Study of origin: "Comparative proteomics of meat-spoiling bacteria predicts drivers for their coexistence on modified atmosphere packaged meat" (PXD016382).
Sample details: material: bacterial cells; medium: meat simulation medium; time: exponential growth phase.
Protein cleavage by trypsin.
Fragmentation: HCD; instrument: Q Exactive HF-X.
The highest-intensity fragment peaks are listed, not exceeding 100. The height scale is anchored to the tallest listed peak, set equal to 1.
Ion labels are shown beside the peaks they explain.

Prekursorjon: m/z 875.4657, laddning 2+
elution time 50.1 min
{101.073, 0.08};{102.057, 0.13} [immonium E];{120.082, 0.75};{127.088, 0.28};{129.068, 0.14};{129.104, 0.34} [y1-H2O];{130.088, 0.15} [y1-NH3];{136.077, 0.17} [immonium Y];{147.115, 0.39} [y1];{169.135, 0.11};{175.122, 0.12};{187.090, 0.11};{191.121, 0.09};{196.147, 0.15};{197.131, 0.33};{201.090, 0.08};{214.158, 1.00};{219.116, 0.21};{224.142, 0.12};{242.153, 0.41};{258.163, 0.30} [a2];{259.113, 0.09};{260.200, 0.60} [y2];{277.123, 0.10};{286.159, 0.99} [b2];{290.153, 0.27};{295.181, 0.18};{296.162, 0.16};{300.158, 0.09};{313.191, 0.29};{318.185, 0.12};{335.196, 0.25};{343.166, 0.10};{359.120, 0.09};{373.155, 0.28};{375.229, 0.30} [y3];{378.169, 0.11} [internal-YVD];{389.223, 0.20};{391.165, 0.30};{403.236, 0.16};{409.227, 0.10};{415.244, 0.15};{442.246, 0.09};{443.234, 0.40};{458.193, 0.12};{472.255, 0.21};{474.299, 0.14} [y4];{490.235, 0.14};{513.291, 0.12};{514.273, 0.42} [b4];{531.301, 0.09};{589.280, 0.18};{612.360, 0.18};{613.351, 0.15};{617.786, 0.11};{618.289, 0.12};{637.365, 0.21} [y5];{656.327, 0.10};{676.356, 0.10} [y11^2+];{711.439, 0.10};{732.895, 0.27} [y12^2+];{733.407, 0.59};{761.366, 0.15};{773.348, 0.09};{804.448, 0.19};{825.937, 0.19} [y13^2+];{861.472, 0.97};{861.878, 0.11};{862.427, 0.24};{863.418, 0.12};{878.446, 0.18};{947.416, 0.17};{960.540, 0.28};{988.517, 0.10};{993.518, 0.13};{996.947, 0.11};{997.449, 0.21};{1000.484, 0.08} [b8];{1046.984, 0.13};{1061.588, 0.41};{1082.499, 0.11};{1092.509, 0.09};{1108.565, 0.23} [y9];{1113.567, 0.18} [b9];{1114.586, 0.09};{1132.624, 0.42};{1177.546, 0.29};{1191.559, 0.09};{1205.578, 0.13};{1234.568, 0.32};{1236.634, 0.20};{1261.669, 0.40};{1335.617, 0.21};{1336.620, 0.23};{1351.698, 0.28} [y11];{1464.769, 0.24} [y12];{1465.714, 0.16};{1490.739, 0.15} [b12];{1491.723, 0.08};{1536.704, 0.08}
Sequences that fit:
  VWIDKDENIYVDIK, high
Molecular formula: C81H124N18O25
Calculated mass: 1748.8985 Da
Precursor error: +10.5 ppm
Matched intensity: 27%
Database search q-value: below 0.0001
Order taken from the database: D6-N8
Apparently also in the isolation window: EFNVEATVGAPQVAYR/2 at m/z 875.95, with 175.12 = y1, 277.12 = b2, 391.17 = b3, 409.23 = y3, 490.24 = b4, 733.41 = y6, 804.45 = y7, 861.47 = y8, 960.54 = y9, 1061.59 = y10, 1132.62 = y11, 1261.67 = y12